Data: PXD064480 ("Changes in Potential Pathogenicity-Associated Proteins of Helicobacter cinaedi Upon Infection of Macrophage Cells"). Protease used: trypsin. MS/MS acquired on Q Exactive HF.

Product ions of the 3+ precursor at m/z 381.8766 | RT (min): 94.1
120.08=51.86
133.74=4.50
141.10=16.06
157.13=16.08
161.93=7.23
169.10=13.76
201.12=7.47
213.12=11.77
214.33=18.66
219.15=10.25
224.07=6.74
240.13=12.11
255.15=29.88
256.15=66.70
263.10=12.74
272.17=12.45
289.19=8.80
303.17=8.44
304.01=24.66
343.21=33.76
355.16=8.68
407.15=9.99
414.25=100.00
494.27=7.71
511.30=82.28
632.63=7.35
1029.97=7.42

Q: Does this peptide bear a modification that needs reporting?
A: Negative.

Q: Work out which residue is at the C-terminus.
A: It is arginine (R).

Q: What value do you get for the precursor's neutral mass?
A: (m/z − 1.00728) × 3 = 1142.608 Da.

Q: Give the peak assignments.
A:
272.17	y2
343.21	y3
414.25	y4
511.30	y5
256.15	y5^2
263.10	b2
255.15	y2-NH3
494.27	y5-NH3
141.10	int. PA-CO
169.10	int. PA
201.12	int. LS
240.13	int. PAA
120.08	immonium F

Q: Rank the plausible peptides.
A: FDLSGIPAAPR
Reliability: 99%

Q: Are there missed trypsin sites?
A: Zero missed sites.

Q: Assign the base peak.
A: The annotation at m/z 414.25 is y4, which stands for the last 4 residues (AAPR), charge 1+.